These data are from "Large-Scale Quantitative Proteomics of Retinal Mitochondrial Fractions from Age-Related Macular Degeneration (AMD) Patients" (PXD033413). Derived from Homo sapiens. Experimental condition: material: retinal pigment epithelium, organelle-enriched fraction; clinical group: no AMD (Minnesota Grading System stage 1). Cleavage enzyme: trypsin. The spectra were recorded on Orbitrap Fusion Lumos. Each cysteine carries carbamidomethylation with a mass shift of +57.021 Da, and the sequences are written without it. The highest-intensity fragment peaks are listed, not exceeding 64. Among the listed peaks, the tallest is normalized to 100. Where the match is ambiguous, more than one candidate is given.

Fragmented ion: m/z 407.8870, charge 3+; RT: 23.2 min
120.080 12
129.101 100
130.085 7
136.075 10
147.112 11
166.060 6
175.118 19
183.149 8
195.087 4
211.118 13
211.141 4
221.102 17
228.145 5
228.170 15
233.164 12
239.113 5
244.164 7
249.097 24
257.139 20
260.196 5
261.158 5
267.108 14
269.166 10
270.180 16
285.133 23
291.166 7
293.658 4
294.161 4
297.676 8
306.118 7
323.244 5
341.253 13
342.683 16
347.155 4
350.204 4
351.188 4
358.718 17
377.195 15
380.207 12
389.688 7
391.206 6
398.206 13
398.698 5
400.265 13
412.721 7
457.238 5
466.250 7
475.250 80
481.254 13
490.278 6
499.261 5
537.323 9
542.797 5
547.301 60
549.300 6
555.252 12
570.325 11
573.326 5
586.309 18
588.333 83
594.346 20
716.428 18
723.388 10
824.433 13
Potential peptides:
- HFLTEGHRPK (0.99)
PTMs: none
Elemental formula: C55H84N18O14
Precursor error: -1.9 ppm
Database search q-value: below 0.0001
Protein's organism: Homo sapiens
Precursor neutral mass: 1220.639 Da
Order not shown by the fragments: none
Peaks accounted for: 120.080 = imm F; 129.101 = y1-H2O; 130.085 = y1-NH3; 147.112 = y1; 244.164 = y2; 257.139 = a2; 269.166 = y4 2+; 285.133 = b2; 297.676 = y5 2+; 351.188 = int GHR; 380.207 = b3-H2O; 400.265 = y3; 412.721 = y7 2+; 481.254 = b4-H2O; 499.261 = b4; 537.323 = y4; 542.797 = y9 2+; 594.346 = y5; 723.388 = y6; 824.433 = y7